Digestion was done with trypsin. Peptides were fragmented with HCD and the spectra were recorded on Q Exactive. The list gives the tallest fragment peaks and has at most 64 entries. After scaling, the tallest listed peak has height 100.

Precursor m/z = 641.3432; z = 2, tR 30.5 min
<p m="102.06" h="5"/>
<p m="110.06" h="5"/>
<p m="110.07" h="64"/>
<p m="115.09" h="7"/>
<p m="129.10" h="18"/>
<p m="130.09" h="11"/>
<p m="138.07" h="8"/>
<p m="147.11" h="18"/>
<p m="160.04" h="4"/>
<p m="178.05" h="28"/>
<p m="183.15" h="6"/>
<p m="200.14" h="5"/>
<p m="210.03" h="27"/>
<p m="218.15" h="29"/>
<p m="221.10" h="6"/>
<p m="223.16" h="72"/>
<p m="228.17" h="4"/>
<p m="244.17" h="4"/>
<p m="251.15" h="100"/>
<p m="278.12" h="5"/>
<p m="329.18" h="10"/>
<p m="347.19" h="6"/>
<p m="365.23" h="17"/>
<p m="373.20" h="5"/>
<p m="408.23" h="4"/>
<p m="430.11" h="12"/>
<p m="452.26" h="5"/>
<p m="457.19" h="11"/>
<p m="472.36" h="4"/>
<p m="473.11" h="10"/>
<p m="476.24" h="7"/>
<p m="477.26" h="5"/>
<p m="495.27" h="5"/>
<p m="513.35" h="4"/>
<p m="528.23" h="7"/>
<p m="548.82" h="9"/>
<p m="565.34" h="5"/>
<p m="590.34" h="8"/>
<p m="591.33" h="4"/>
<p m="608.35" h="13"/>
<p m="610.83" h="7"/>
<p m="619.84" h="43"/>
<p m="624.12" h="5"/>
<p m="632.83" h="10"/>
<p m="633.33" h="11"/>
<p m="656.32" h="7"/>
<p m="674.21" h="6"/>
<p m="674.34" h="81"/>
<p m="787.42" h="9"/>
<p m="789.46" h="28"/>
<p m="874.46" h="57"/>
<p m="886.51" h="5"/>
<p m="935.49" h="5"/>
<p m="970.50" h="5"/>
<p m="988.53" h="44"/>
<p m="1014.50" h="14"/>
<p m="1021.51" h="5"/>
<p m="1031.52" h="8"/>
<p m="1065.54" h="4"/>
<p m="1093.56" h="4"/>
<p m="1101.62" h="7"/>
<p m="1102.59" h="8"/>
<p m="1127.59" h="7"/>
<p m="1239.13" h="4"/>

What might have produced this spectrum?
* HLR[Deamidated]SIPTEEAK [0.90]

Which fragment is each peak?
[(147.11, "y1"), (218.15, "y2"), (347.19, "y3"), (476.24, "y4"), (674.34, "y6"), (787.42, "y7"), (874.46, "y8"), (251.15, "b2"), (408.23, "b3"), (495.27, "b4"), (608.35, "b5"), (935.49, "b8"), (129.10, "y1-H2O"), (130.09, "y1-NH3"), (200.14, "y2-H2O"), (329.18, "y3-H2O"), (656.32, "y6-H2O"), (1014.50, "y9-NH3"), (1127.59, "y10-NH3"), (477.26, "b4-H2O"), (590.34, "b5-H2O"), (591.33, "b5-NH3"), (223.16, "a2"), (632.83, "parent-NH3++"), (457.19, "int PTEE"), (528.23, "int PTEEA"), (102.06, "Imm-E"), (110.07, "Imm-H"), (633.33, "parent-NH3++ isotope")]

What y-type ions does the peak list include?
y1, y2, y3, y4, y6, y7 and y8.